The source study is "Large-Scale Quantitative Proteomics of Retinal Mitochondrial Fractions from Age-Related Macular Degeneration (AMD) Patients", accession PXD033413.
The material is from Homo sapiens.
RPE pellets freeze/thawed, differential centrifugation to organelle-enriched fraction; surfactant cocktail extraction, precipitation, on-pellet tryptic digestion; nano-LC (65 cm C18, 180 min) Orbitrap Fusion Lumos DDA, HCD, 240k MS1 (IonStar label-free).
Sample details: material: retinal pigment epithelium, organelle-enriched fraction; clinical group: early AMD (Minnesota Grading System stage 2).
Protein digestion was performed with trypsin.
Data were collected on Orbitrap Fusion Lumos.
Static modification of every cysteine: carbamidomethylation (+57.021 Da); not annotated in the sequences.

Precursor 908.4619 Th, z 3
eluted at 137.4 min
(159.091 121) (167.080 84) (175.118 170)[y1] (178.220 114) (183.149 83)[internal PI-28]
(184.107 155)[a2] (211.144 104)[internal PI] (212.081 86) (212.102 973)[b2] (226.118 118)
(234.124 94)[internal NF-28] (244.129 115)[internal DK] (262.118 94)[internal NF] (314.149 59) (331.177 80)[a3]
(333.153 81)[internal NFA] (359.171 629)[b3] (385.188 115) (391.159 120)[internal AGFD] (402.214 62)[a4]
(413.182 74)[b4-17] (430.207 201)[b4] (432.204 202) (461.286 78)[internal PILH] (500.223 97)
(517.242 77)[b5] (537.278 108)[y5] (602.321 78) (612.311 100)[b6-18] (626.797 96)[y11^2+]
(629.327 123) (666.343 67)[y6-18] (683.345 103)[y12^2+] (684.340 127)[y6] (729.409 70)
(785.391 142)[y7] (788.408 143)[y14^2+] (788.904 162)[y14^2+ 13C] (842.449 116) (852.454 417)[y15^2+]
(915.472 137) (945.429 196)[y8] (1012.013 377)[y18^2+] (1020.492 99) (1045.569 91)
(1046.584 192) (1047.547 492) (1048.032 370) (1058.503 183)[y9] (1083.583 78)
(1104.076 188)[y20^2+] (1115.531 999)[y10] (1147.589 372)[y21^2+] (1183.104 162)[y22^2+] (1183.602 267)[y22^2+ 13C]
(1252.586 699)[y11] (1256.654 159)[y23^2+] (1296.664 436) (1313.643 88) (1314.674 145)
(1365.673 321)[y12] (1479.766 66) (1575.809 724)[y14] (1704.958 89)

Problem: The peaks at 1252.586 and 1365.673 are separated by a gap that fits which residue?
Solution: Delta = 113.087; match: leucine or isoleucine (L/I) (residue mass 113.084).

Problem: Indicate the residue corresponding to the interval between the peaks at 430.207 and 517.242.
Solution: Delta = 87.035; match: serine (S) (residue mass 87.032).

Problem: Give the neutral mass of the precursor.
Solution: (m/z − 1.00728) × 3 = 2722.364 Da.

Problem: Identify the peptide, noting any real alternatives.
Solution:
1) PNFASLAGFDKPILHGLCTFGFSAR (confidence 0.99)

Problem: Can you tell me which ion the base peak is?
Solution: For m/z 1115.531, the assignment is y10: the last 10 residues (GLCTFGFSAR), charge 1+.